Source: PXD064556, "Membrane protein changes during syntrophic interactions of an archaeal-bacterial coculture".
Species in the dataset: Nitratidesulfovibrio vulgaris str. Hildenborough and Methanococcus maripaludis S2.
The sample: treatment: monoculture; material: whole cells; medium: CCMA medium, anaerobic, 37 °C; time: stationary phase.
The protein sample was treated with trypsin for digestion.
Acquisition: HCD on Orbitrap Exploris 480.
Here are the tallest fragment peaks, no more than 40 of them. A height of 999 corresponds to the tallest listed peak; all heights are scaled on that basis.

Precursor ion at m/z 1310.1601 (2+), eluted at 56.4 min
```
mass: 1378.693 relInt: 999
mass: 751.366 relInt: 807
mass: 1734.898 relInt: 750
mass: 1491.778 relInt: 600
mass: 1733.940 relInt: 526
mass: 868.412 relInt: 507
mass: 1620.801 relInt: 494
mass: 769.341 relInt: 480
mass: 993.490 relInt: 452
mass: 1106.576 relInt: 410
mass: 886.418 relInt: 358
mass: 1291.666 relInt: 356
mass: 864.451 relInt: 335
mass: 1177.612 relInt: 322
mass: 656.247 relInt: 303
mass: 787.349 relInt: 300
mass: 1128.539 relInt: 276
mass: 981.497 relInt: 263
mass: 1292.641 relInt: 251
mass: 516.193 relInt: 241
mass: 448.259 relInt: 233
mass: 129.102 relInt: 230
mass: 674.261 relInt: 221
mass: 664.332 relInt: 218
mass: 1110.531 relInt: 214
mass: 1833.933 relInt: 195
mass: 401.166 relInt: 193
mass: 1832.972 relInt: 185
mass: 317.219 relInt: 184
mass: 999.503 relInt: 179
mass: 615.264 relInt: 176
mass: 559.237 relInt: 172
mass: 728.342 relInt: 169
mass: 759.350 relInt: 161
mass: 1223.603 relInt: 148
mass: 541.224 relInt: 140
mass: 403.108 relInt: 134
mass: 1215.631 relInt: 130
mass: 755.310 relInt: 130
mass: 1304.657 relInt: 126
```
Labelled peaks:
  317.219 y_3 +GLK
  448.259 y_4 +M
  664.332 y_6 +SE
  751.366 y_7 +S
  864.451 y_8 +I
  993.490 y_9 +E
  1106.576 y_10 +L
  1177.612 y_11 +A
  1291.666 y_12 +N
  1378.693 y_13 +S
  1491.778 y_14 +I
  1620.801 y_15 +E
  1832.972 y_17 +VL
  559.237 b_6
  674.261 b_7 +D
  787.349 b_8 +L
  886.418 b_9 +V
  999.503 b_10 +L
  1128.539 b_11 +E
  129.102 y_1-18
  541.224 b_6-18
  656.247 b_7-18
  769.341 b_8-18
  868.412 b_9-18
  981.497 b_10-18
  1110.531 b_11-18
  759.350 a_8
  401.166 LDGD internal
  403.108 DGDD internal
Suggested sequence: GTLDGDDLVLEISNALEISSEMGLK, probability 0.99
Formula: C111H187N27O43S
Protein match: O-phosphoserine--tRNA(Cys) ligase (sepS, Q6LZE1)
Residues: 138-162
Order taken from the database: G1-D6, S20-E21, G23-K25